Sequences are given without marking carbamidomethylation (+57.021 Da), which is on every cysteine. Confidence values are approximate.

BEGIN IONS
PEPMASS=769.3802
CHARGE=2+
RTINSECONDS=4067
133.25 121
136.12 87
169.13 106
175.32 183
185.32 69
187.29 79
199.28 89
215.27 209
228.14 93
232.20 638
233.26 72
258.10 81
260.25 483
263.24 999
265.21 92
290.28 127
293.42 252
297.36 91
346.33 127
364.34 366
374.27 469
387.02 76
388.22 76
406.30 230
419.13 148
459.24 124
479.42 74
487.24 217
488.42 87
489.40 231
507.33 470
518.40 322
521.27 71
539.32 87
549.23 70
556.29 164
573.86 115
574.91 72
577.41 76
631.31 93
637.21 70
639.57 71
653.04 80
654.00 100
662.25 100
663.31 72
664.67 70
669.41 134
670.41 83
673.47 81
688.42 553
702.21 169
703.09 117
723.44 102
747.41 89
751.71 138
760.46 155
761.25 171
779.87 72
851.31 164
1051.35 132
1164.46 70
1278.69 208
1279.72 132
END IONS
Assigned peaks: 133.25 (a1) | 136.12 (imm(Y)) | 175.32 (y1) | 232.20 (a2) | 260.25 (b2) | 290.28 (y2) | 346.33 (a3) | 374.27 (b3) | 419.13 (y3) | 459.24 (a4) | 487.24 (b4) | 488.42 (b4 isotope) | 518.40 (y4) | 556.29 (b5-H2O) | 631.31 (y5) | 669.41 (b6-H2O) | 688.42 (y6) | 760.46 (prec-H2O++) | 761.25 (prec-NH3++) | 851.31 (y7) | 1051.35 (y9) | 1164.46 (y10) | 1278.69 (y11) | 1279.72 (y11 isotope)
Best candidate: CVNLSLYGIVEDR [fairly confident]
Mods: only the fixed ones; Formula: C66H108N18O22S; Calculated mass: 1536.7606 Da; Precursor mass error: -9.6 ppm; Intensity explained: 47%; Bond coverage: 10 of 12; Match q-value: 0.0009; Protein match: Cell cycle and apoptosis regulator protein 2 (Ccar2, Q8VDP4); Position in protein: 514-526; Protein's organism: Mus musculus; Residues the ladder does not order: C1-V2, S5-L6

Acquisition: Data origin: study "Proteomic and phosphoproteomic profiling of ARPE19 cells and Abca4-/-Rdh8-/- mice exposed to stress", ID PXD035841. Species listed for the study: Homo sapiens and Mus musculus. The protein sample was treated with trypsin for digestion. Fragmentation by HCD; spectra measured on Orbitrap Fusion Lumos. Low-resolution MS/MS; allow 0.5 m/z on fragment masses.